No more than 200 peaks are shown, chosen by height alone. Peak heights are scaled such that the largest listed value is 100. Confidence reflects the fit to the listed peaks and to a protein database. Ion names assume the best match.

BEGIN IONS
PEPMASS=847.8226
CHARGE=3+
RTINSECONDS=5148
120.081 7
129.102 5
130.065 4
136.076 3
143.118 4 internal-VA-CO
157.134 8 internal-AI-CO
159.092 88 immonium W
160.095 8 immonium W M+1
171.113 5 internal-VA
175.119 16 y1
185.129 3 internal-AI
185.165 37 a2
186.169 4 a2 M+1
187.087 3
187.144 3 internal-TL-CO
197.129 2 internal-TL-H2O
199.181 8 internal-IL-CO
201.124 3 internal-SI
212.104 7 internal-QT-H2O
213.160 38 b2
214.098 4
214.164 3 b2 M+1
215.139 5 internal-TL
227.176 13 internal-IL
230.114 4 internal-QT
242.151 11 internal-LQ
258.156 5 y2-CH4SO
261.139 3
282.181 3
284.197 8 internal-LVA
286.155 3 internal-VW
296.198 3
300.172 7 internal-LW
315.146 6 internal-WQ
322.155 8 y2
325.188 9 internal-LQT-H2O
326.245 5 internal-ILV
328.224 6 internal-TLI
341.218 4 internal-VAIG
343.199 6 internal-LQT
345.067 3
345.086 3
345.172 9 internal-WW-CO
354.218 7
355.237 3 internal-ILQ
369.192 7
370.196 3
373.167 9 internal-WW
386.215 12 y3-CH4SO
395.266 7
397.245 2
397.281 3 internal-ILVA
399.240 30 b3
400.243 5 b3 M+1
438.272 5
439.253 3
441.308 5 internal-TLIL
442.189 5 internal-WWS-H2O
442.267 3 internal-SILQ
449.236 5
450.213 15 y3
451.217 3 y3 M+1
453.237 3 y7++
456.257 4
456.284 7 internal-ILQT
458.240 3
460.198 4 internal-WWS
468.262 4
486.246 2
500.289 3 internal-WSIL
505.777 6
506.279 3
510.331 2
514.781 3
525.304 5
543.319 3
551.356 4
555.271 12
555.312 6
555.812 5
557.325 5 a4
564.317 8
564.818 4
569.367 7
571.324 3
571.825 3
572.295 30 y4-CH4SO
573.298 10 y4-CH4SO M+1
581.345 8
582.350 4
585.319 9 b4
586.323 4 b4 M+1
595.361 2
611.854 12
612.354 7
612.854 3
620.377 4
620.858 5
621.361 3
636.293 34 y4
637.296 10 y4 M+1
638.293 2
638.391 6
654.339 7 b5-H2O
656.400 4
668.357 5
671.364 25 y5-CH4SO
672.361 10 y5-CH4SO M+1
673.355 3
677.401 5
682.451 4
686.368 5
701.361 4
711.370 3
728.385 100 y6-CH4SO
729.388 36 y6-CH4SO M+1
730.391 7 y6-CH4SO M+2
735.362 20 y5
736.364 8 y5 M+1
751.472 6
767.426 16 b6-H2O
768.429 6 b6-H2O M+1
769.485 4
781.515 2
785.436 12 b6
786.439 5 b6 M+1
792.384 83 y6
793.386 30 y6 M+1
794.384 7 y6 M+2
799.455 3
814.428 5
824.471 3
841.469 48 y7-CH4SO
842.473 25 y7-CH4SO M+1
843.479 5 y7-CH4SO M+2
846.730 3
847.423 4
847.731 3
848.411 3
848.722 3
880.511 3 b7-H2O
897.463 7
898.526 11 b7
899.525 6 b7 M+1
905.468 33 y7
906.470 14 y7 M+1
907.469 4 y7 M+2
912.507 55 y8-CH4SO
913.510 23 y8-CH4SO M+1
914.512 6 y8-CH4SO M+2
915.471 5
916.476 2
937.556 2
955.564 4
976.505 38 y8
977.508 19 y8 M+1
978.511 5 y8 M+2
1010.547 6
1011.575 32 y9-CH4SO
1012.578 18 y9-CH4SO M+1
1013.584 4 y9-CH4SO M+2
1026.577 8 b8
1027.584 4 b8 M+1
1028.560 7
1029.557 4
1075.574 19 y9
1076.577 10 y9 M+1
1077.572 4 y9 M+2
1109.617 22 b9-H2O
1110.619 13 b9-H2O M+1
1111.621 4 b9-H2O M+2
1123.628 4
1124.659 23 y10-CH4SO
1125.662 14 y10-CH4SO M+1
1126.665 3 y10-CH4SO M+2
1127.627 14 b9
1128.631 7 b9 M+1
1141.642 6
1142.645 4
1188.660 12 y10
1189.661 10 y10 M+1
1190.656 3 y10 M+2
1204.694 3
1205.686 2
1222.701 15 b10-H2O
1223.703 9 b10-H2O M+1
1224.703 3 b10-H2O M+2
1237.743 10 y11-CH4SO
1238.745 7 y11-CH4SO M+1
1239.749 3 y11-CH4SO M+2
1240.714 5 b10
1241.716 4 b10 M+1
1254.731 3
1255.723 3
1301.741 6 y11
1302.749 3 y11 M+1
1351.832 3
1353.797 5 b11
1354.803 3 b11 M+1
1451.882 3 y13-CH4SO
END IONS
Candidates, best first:
1) VLWWSILQTLILVAIGVWQM[Oxidation]R: high, 99%
Mods: oxidation on M20; Formula: C123H193N29O27S; Theoretical neutral mass: 2540.4341 Da; Matched intensity: 81%; Bonds covered: 18 of 20; From protein: Transmembrane emp24 domain-containing protein 9 (TMED9, Q9BVK6); Position in protein: 203-223; Precursor neutral mass: 2540.446 Da; Order not shown by the fragments: V1-L2, S5-I6

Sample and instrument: The sample was sourced from Homo sapiens. The sample: clinical group: histologically normal; time: adult; material: liver; extract: SDS-PAGE gel protein fractionation; method: gel fractionation, LTQ Orbitrap Elite; fraction: 17. Enzyme used for proteolysis: trypsin. Fragmentation technique: HCD.